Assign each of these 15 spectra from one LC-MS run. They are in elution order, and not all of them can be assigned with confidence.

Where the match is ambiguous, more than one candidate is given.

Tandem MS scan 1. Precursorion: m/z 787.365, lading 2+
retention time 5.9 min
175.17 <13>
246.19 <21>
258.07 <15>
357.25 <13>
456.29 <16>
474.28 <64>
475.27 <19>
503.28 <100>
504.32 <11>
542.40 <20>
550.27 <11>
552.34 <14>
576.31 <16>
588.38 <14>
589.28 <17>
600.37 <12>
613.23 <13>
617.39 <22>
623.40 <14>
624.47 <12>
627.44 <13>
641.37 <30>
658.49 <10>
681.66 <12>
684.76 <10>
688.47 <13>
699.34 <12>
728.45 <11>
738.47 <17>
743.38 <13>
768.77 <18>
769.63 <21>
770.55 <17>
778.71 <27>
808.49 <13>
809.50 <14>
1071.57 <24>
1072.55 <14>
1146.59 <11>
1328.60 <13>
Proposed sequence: ARAEAQEAEDQ(deam)QAR (doubtful, 35%); else ARAEAQEAEDQQ(deam)AR (doubtful, 35%)
Too few site-determining ions to place the modification firmly.
Annotated peaks (best match):
m/z 175.17: y1
m/z 246.19: y2
m/z 503.28: y4
m/z 474.28: y8(2+)
m/z 1146.59: y10
m/z 627.44: b6
m/z 1071.57: b10
m/z 1328.60: b12
m/z 357.25: y3-17
m/z 600.37: y5-18
m/z 738.47: b7-18
m/z 809.50: b8-18
m/z 778.71: p-18(2+)
m/z 504.32: y4 isotope
m/z 1072.55: b10 isotope

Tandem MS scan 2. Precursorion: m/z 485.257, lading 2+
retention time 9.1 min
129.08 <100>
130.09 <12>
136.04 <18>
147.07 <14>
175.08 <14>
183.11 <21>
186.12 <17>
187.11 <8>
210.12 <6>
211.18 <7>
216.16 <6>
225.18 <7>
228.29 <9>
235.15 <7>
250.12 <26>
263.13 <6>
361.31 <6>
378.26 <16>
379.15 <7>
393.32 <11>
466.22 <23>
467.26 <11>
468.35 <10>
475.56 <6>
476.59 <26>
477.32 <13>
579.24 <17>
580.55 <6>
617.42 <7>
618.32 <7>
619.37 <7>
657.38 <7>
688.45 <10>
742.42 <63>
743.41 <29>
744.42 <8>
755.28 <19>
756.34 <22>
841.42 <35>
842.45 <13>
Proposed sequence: KVYLSECK (confident, 99%)
Backbone bonds with an ion: 7 of 7
Source protein: Plasminogen (PLG, P00747)
Position in protein: 97-104
Annotated peaks:
m/z 147.07: y1
m/z 250.12: y2
m/z 379.15: y3
m/z 466.22: y4
m/z 579.24: y5
m/z 742.42: y6
m/z 841.42: y7
m/z 228.29: b2
m/z 129.08: y1-18
m/z 210.12: b2-18
m/z 211.18: b2-17
m/z 476.59: p-18(2+)
m/z 136.04: imm. Y
m/z 743.41: y6 isotope
m/z 842.45: y7 isotope

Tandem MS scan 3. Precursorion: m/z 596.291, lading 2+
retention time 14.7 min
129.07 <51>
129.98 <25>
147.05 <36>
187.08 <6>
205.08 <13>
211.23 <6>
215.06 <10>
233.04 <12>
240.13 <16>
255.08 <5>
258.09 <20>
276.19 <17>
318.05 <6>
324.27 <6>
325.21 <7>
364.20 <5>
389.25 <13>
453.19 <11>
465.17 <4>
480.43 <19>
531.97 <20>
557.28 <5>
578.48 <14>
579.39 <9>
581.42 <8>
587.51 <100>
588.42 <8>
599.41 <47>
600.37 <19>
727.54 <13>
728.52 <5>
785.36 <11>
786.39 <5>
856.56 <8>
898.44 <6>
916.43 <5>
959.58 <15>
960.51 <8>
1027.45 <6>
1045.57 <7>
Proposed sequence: ECCEKPLLEK (confident, 99%)
Backbone bonds with an ion: 8 of 9
Source protein: Albumin (ALB, P02768)
Position in protein: 301-310
Annotated peaks:
m/z 147.05: y1
m/z 276.19: y2
m/z 389.25: y3
m/z 599.41: y5
m/z 727.54: y6
m/z 364.20: y6(2+)
m/z 856.56: y7
m/z 959.58: y8
m/z 480.43: y8(2+)
m/z 531.97: y9(2+)
m/z 233.04: b2
m/z 465.17: b4
m/z 916.43: b8
m/z 129.07: y1-18
m/z 258.09: y2-18
m/z 581.42: y5-18
m/z 215.06: b2-18
m/z 318.05: b3-18
m/z 785.36: b7-18
m/z 898.44: b8-18
m/z 1027.45: b9-18
m/z 205.08: a2
m/z 587.51: p-18(2+)
m/z 600.37: y5 isotope
m/z 728.52: y6 isotope
m/z 960.51: y8 isotope

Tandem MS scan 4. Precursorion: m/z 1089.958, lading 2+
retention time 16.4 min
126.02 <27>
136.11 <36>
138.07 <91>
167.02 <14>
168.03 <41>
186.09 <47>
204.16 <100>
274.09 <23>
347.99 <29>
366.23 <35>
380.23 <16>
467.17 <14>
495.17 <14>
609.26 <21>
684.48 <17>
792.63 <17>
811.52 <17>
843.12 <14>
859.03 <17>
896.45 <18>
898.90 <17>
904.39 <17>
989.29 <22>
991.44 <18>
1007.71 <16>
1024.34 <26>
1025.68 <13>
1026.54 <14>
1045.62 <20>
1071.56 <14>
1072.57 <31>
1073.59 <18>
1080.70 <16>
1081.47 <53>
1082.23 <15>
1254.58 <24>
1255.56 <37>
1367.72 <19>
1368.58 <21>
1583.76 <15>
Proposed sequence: DSYETSQLDDQ(deam)SAETHSHK (leaning, 65%); else DSYETSQ(deam)LDDQSAETHSHK (doubtful, 25%)
Too few site-determining ions to place the modification firmly.
Source protein: Osteopontin (SPP1, P10451)
Position in protein: 223-241
Annotated peaks (best match):
m/z 609.26: y5
m/z 896.45: y8
m/z 1025.68: y9
m/z 1255.56: y11
m/z 1368.58: y12
m/z 1583.76: y14
m/z 792.63: y14(2+)
m/z 843.12: y15(2+)
m/z 989.29: y17(2+)
m/z 366.23: b3
m/z 495.17: b4
m/z 811.52: b7
m/z 467.17: a4
m/z 136.11: imm. Y

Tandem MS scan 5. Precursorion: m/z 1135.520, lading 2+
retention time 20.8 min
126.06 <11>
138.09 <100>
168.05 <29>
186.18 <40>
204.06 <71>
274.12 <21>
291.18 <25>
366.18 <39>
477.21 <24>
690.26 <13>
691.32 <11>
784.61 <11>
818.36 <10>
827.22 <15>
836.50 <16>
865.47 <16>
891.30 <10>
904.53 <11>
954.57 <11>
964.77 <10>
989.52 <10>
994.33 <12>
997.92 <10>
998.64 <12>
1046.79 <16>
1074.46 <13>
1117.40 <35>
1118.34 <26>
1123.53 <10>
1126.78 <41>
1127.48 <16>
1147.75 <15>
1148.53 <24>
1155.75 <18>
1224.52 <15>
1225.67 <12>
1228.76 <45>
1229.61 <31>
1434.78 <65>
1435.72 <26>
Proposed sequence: ACTSQGCGKPITEESSTLGEGSK (fairly confident, 90%)
Backbone bonds with an ion: 9 of 22
Source protein: Neural cell adhesion molecule L1-like protein (CHL1, O00533)
Position in protein: 995-1017
Annotated peaks:
m/z 291.18: y3
m/z 477.21: y5
m/z 865.47: y9
m/z 994.33: y10
m/z 1123.53: y11
m/z 1224.52: y12
m/z 1434.78: y14
m/z 954.57: y19(2+)
m/z 997.92: y20(2+)
m/z 836.50: b9
m/z 1147.75: b12
m/z 274.12: y3-17
m/z 690.26: b8-18
m/z 818.36: b9-18
m/z 1126.78: p-18(2+)
m/z 1225.67: y12 isotope
m/z 1435.72: y14 isotope

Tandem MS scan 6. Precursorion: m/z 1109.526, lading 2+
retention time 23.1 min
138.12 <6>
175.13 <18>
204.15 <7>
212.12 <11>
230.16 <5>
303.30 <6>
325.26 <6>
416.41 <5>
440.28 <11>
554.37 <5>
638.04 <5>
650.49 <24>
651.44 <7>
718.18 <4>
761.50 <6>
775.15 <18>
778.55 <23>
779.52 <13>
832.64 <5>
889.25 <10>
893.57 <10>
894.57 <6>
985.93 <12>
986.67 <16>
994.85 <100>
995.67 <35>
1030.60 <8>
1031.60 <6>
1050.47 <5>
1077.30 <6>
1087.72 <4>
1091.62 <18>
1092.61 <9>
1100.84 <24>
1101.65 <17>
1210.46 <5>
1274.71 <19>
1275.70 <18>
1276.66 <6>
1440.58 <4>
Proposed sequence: TQPNLDN(deam)C(cam)PFHDQPHLKR (tentative, 50%); else TQPNLDNC(cam)PFHDQ(deam)PHLKR (tentative, 40%)
Too few site-determining ions to place the modification firmly.
Source protein: Cystatin-C (CST3, P01034)
Position in protein: 102-119
Annotated peaks (best match):
m/z 175.13: y1
m/z 303.30: y2
m/z 416.41: y3
m/z 650.49: y5
m/z 778.55: y6
m/z 893.57: y7
m/z 1030.60: y8
m/z 1274.71: y10
m/z 638.04: y10(2+)
m/z 718.18: y11(2+)
m/z 994.85: y16(2+)
m/z 230.16: b2
m/z 554.37: b5
m/z 1440.58: b12
m/z 761.50: y6-17
m/z 212.12: b2-18
m/z 1100.84: p-18(2+)
m/z 779.52: y6 isotope
m/z 894.57: y7 isotope
m/z 1031.60: y8 isotope
m/z 1275.70: y10 isotope

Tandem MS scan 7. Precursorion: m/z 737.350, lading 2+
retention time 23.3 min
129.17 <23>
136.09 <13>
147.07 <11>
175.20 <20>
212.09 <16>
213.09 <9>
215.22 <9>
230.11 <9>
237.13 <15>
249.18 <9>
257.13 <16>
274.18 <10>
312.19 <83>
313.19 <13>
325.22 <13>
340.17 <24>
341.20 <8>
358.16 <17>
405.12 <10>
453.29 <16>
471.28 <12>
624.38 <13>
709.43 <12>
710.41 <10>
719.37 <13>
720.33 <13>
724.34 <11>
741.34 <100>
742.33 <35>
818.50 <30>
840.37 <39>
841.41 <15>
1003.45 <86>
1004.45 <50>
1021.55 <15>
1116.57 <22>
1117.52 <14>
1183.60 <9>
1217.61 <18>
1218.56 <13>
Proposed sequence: GAQTLYVPNCDHR (confident, 99%)
Backbone bonds with an ion: 8 of 12
Source protein: Insulin-like growth factor-binding protein 6 (IGFBP6, P24592)
Position in protein: 181-193
Annotated peaks:
m/z 175.20: y1
m/z 312.19: y2
m/z 741.34: y6
m/z 840.37: y7
m/z 1003.45: y8
m/z 1116.57: y9
m/z 1217.61: y10
m/z 129.17: b2
m/z 257.13: b3
m/z 358.16: b4
m/z 471.28: b5
m/z 724.34: y6-17
m/z 340.17: b4-18
m/z 453.29: b5-18
m/z 136.09: imm. Y
m/z 742.33: y6 isotope
m/z 841.41: y7 isotope
m/z 1004.45: y8 isotope
m/z 1117.52: y9 isotope
m/z 1218.56: y10 isotope

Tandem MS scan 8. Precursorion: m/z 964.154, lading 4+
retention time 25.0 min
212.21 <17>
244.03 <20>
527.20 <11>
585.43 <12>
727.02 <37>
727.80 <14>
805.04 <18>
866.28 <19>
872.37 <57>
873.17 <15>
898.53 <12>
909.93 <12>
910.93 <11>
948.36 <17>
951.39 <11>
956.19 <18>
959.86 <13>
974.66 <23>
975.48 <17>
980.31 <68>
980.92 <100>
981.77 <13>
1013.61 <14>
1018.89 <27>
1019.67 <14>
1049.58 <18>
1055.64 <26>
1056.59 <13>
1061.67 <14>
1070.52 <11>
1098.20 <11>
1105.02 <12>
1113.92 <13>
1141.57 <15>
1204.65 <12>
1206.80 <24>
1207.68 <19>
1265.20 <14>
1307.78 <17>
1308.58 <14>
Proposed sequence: DQGNQEQDPNISN(deam)GEEEEEKEPGEVGTHNDNQER isolated at M+1 (tentative, 60%); else DQGNQ(deam)EQDPNISN(deam)GEEEEEKEPGEVGTHNDNQER (doubtful, 10%); else DQGN(deam)QEQDPNISN(deam)GEEEEEKEPGEVGTHNDNQER (doubtful, 5%)
Annotated peaks (best match):
m/z 1013.61: y8
m/z 1070.52: y9
m/z 585.43: y10(2+)
m/z 727.02: y13(2+)
m/z 1113.92: y19(2+)
m/z 1206.80: y21(2+)
m/z 805.04: y21(3+)
m/z 1307.78: y23(2+)
m/z 872.37: y23(3+)
m/z 909.93: y24(3+)
m/z 980.31: y26(3+)
m/z 244.03: b2

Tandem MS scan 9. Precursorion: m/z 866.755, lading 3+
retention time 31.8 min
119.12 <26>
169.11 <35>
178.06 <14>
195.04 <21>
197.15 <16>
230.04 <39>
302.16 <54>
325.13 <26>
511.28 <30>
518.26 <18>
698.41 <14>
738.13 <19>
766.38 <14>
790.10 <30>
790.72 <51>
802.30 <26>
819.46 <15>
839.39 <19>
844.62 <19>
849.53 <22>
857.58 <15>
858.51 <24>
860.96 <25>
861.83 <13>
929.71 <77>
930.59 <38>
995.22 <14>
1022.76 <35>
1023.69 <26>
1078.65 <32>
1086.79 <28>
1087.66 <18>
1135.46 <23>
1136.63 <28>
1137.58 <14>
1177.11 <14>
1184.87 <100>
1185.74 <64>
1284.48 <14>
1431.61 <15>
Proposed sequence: TQPVQGEPSAPKLEGQMGEDGNSIK isolated at M+1 (fairly confident, 85%)
Backbone bonds with an ion: 8 of 24
Source protein: Neural cell adhesion molecule 1 (NCAM1, P13591)
Position in protein: 605-629
Annotated peaks:
m/z 518.26: y5
m/z 1078.65: y10
m/z 1135.46: y11
m/z 929.71: y18(2+)
m/z 1022.76: y20(2+)
m/z 1086.79: y21(2+)
m/z 1184.87: y23(2+)
m/z 790.10: y23(3+)
m/z 230.04: b2
m/z 995.22: b10
m/z 802.30: y8-17 or y15(2+)
m/z 819.46: y8 or b8-18

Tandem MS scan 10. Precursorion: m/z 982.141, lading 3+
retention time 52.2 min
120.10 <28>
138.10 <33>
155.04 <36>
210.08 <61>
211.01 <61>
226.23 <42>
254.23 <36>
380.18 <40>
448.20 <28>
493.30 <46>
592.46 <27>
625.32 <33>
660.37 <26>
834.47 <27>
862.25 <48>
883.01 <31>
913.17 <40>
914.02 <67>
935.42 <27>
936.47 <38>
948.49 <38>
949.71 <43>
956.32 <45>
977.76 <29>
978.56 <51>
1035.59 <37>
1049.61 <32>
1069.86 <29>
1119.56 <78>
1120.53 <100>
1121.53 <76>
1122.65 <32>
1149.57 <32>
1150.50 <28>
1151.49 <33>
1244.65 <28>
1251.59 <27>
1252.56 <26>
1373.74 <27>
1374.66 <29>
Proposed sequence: KLSENTDFLAPGVSSFTDSNQ(deam)QESITK (tentative, 55%); else KLSENTDFLAPGVSSFTDSNQQ(deam)ESITK (doubtful, 25%)
Too few site-determining ions to place the modification firmly.
Annotated peaks (best match):
m/z 448.20: y4
m/z 834.47: y7
m/z 948.49: y8
m/z 1035.59: y9
m/z 1251.59: y11
m/z 935.42: b8
m/z 1119.56: b10
m/z 1120.53: b21(2+)
m/z 120.10: imm. F
m/z 1252.56: y11 isotope

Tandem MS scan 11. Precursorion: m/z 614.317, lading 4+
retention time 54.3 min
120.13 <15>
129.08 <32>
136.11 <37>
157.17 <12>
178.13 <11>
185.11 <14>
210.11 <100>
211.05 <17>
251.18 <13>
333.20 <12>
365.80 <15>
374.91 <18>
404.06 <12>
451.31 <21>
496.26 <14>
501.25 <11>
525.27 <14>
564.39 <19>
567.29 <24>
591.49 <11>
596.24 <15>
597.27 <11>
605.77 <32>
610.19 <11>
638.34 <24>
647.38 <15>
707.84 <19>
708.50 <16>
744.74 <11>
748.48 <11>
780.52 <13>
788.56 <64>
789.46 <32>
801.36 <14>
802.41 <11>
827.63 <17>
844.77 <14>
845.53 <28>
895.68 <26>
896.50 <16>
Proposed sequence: HLSLLTTLSNRVCSQYAAYGEK (confident, 99%)
Backbone bonds with an ion: 11 of 21
Source protein: Vitamin D-binding protein (GC, P02774)
Position in protein: 208-229
Annotated peaks:
m/z 333.20: y3
m/z 496.26: y4
m/z 567.29: y5
m/z 638.34: y6
m/z 801.36: y7
m/z 744.74: y13(2+)
m/z 788.56: y14(2+)
m/z 895.68: y16(2+)
m/z 251.18: b2
m/z 451.31: b4
m/z 564.39: b5
m/z 827.63: b15(2+)
m/z 129.08: y1-18
m/z 647.38: b6-18
m/z 748.48: b7-18
m/z 136.11: imm. Y

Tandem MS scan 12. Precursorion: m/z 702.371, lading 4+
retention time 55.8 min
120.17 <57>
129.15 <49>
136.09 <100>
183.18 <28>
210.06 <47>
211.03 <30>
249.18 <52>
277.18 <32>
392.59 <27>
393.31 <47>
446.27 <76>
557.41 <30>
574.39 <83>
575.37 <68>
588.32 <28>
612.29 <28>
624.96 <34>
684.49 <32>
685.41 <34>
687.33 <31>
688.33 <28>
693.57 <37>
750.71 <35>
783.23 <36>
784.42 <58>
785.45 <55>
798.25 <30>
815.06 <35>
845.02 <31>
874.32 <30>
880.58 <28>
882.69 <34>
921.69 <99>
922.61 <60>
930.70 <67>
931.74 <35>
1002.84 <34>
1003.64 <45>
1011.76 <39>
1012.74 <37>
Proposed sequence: YLEVQYKPQVHIQ(deam)MTYPLQGLTR (doubtful, 30%); else YLEVQ(deam)YKPQVHIQMTYPLQGLTR (doubtful, 20%); else YLEVQYKPQ(deam)VHIQMTYPLQGLTR (doubtful, 15%); else YLEVQYKPQVHIQMTYPLQ(deam)GLTR (doubtful, 10%)
Too few site-determining ions to place the modification firmly.
Annotated peaks (best match):
m/z 446.27: y4
m/z 574.39: y5
m/z 687.33: y6
m/z 784.42: y7
m/z 392.59: y7(2+)
m/z 277.18: b2
m/z 624.96: b10(2+)
m/z 693.57: b11(2+)
m/z 930.70: b15(2+)
m/z 557.41: y5-17
m/z 249.18: a2
m/z 136.09: imm. Y

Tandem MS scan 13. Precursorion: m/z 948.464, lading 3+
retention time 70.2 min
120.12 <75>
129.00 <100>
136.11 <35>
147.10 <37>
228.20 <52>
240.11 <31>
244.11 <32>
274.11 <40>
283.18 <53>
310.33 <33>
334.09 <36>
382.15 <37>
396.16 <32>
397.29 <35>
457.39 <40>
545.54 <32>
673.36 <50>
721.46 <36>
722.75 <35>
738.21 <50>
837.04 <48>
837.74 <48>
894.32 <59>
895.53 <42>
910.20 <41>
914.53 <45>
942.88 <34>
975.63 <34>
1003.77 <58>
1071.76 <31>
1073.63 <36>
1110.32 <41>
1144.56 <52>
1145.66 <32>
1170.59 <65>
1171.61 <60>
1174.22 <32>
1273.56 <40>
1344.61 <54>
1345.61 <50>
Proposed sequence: VPANLENVGFEVQTAEDDLKTDFYK isolated at M+1 (fairly confident, 90%)
Backbone bonds with an ion: 14 of 24
Source protein: Complement component C6 (C6, P13671)
Position in protein: 232-256
Annotated peaks:
m/z 147.10: y1
m/z 310.33: y2
m/z 457.39: y3
m/z 673.36: y5
m/z 914.53: y7
m/z 1144.56: y9
m/z 1273.56: y10
m/z 1344.61: y11
m/z 837.04: y14(2+)
m/z 1003.77: y17(2+)
m/z 1110.32: y19(2+)
m/z 382.15: b4
m/z 738.21: b7
m/z 894.32: b9
m/z 1170.59: b11
m/z 129.00: y1-18
m/z 240.11: a3
m/z 120.12: imm. F
m/z 136.11: imm. Y
m/z 1145.66: y9 isotope
m/z 1171.61: b11 isotope
m/z 1345.61: y11 isotope

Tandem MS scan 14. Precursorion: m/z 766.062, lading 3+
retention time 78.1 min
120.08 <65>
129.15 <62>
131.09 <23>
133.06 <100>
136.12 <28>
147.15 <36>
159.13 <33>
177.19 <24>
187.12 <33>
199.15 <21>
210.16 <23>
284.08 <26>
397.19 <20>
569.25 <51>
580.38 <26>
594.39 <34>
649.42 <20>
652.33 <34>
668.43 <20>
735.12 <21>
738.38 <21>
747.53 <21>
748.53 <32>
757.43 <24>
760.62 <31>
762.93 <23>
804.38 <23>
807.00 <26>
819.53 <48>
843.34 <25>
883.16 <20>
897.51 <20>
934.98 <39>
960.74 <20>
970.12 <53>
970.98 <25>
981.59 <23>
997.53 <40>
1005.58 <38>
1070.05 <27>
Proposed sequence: no reliable match

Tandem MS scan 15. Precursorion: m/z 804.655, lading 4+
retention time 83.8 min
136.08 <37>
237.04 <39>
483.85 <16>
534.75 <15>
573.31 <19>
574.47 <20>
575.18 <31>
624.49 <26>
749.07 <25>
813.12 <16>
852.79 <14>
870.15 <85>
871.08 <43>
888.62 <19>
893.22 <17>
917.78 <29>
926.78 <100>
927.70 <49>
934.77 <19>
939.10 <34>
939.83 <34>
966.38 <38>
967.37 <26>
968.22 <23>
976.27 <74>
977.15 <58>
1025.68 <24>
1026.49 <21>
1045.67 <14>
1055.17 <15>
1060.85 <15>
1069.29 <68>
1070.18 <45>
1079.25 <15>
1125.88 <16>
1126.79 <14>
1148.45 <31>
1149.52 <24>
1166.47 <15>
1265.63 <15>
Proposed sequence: RMPCAEDYLSVVLNQLCVLHEKTPVSDR (fairly confident, 90%)
Backbone bonds with an ion: 10 of 27
Source protein: Albumin (ALB, P02768)
Position in protein: 469-496
Annotated peaks:
m/z 573.31: y5
m/z 534.75: y9(2+)
m/z 749.07: y13(2+)
m/z 813.12: y14(2+)
m/z 870.15: y15(2+)
m/z 926.78: y16(2+)
m/z 976.27: y17(2+)
m/z 1025.68: y18(2+)
m/z 1069.29: y19(2+)
m/z 1125.88: y20(2+)
m/z 966.38: b8
m/z 483.85: b8(2+)
m/z 1079.25: b9
m/z 1166.47: b10
m/z 1265.63: b11
m/z 1148.45: b10-18
m/z 136.08: imm. Y
m/z 967.37: b8 isotope

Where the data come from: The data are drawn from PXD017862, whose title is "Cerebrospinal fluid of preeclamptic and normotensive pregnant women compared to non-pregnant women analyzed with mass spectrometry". The analysed material came from Homo sapiens. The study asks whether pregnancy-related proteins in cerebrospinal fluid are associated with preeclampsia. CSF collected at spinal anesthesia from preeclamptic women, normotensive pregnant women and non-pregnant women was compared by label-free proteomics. Sample details: material: cerebrospinal fluid. The proteins were cleaved with trypsin. Spectra were recorded on Orbitrap Fusion Lumos using HCD fragmentation. Fragments were measured at unit resolution, so match them within 0.5 m/z.